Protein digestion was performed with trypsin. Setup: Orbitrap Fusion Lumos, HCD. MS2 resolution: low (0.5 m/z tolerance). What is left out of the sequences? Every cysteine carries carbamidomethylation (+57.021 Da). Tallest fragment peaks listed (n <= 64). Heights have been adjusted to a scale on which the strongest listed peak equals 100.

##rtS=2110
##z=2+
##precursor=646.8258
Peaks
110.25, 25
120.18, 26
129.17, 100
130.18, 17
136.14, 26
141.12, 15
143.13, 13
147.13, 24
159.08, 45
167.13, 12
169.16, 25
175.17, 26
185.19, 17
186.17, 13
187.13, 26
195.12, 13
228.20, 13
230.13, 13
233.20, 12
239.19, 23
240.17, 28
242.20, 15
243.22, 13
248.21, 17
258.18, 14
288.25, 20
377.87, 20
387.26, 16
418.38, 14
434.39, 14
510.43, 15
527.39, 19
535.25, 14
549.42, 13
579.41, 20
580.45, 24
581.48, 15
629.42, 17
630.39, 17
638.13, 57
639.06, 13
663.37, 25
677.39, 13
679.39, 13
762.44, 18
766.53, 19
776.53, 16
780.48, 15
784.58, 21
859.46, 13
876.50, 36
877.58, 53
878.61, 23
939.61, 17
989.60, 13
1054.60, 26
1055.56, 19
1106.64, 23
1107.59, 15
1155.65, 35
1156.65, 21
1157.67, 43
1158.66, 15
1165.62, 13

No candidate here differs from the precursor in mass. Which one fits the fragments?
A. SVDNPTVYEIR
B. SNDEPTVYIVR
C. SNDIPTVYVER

The answer is A. Matching the b and y ions to the spectrum gives 9 for A, 2 for B and 4 for C.

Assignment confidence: firm, 99%
Annotated peaks: y1 175.17; y2 288.25; y4 580.45; y5 679.39; y6 780.48; y7 877.58; y9 1106.64; b2 187.13; b8 876.50; b2-H2O 169.16; b8-NH3 859.46; a2 159.08; prec-H2O++ 638.13; immonium Y 136.14; y7 M+1 878.61; y9 M+1 1107.59